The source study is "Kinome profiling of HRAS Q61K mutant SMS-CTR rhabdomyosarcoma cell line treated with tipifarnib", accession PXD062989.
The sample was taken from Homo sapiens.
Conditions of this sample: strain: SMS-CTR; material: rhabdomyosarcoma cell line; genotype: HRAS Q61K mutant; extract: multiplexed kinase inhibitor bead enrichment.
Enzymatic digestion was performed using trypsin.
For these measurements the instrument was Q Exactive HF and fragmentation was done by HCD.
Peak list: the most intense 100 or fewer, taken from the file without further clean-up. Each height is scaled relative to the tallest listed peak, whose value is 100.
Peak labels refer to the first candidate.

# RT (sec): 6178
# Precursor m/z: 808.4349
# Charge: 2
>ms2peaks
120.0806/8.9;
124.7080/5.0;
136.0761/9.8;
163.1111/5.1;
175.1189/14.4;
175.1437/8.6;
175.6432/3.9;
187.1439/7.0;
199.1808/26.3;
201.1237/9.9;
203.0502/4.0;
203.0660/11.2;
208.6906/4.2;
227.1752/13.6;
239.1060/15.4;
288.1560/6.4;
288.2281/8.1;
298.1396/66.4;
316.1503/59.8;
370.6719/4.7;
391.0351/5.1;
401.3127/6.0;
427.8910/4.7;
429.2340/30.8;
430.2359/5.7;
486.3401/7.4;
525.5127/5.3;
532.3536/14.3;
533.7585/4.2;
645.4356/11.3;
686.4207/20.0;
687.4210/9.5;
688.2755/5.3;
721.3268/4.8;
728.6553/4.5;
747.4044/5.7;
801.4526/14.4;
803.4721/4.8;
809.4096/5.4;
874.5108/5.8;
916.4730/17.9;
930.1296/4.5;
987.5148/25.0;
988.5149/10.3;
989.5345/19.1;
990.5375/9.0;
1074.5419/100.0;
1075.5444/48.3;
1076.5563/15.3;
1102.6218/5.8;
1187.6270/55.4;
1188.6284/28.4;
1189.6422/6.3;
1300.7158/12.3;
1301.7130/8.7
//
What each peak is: 175.1189 -> y1 +R; 486.3401 -> y4 +VVL; 686.4207 -> y6 +AE; 801.4526 -> y7 +D; 916.4730 -> y8 +D; 987.5148 -> y9 +A; 1074.5419 -> y10 +S; 1187.6270 -> y11 +I; 1300.7158 -> y12 +L; 203.0660 -> b2 +DS; 316.1503 -> b3 +L; 429.2340 -> b4 +L; 298.1396 -> b3-H2O; 288.1560 -> a3; 199.1808 -> int(LL-CO); 201.1237 -> int(SL); 227.1752 -> int(LL); 430.2359 -> b4 13C; 687.4210 -> y6 13C; 988.5149 -> y9 13C; 1075.5444 -> y10 13C; 1076.5563 -> y10 13C2; 1188.6284 -> y11 13C; 1189.6422 -> y11 13C2; 1301.7130 -> y12 13C
Peptide call: DSLLISADDAEVVLR (confident, 99%)
Modified residues: none
Theoretical neutral mass: 1614.8465 Da
Precursor error: +5.4 ppm
Explained intensity: 75%
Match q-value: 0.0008
Species: Homo sapiens
Precursor neutral mass: 1614.855 Da